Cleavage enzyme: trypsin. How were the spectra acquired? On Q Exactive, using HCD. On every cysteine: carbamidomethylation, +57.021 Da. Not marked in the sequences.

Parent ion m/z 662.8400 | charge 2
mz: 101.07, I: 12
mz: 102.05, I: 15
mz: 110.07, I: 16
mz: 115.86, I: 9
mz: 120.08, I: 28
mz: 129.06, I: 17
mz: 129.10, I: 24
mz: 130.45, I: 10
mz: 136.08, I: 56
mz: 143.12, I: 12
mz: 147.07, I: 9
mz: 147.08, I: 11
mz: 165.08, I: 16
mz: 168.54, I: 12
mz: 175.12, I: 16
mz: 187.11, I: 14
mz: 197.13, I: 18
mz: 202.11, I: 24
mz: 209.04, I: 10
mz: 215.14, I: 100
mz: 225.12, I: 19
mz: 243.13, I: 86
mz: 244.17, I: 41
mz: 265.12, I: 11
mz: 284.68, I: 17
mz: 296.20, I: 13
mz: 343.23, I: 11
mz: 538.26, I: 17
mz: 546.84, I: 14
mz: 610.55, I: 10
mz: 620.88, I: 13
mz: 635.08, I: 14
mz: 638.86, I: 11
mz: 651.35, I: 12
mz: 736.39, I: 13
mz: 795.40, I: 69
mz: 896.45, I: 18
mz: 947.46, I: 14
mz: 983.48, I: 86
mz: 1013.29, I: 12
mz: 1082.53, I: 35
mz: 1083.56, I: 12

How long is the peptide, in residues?
Length: 12 residues.

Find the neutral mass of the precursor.
Neutral mass = 2 × (m/z − 1.00728) = 1323.665 Da.

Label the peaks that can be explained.
102.05 is a1, 120.08 is Imm-F, 175.12 is y1, 187.11 is internal-VS, 215.14 is a2, 225.12 is b2-H2O, 243.13 is b2, 538.26 is y4, 651.35 is y5, 795.40 is y7, 896.45 is y8, 983.48 is y9, 1082.53 is y10

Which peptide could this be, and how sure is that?
ELVSTGSLESFR
Match confidence: secure, 99%

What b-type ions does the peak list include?
b2.

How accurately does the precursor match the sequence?
Theoretical m/z = 662.8408, thus error = -1.2 ppm.